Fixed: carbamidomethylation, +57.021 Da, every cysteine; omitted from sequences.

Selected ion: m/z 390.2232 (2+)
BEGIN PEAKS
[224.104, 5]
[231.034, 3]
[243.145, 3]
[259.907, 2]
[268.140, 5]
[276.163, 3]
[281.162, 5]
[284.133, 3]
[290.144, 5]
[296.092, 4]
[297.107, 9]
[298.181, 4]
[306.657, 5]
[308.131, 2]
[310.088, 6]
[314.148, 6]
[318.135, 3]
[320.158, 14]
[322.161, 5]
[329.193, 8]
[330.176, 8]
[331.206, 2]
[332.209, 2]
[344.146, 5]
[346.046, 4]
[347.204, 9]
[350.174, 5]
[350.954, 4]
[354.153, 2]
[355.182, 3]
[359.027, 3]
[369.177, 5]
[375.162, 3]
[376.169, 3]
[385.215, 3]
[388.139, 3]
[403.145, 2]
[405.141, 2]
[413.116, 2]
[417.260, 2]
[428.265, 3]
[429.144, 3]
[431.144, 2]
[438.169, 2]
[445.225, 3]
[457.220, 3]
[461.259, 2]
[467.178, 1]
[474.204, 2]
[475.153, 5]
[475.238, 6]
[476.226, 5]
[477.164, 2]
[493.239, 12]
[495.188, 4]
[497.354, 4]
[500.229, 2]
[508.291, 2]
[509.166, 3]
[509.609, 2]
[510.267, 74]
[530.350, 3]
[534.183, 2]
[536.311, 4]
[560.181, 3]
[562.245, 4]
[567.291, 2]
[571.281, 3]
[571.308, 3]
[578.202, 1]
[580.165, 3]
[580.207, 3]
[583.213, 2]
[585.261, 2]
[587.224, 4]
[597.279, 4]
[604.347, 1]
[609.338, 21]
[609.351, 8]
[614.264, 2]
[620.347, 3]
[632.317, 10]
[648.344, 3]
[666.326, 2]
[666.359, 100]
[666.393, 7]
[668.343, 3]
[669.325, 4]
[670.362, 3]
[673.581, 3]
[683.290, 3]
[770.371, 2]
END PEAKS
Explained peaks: y2+ +TR (276.163), y3+ +A (347.204), y4+ +Y (510.267), y5+ +V (609.338), y6+ +G (666.359), y3-H2O+ (329.193), y3-NH3+ (330.176), y4-NH3+ (493.239), y6-H2O+ (648.344), GVY internal (320.158)
Likeliest peptide: LGVYATR (prob. 0.99)
PTMs: none
Monoisotopic mass: 778.4337 Da
Precursor error: -2.4 ppm
Share of listed intensity explained: 47%
Cleavages seen: 5 of 6
Species: Caulobacter vibrioides
Observed mass: 778.432 Da

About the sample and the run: Source organism: Caulobacter vibrioides NA1000. Sample conditions: strain: NA1000; material: whole cells. Protein cleavage by trypsin. Instrument = timsTOF Pro.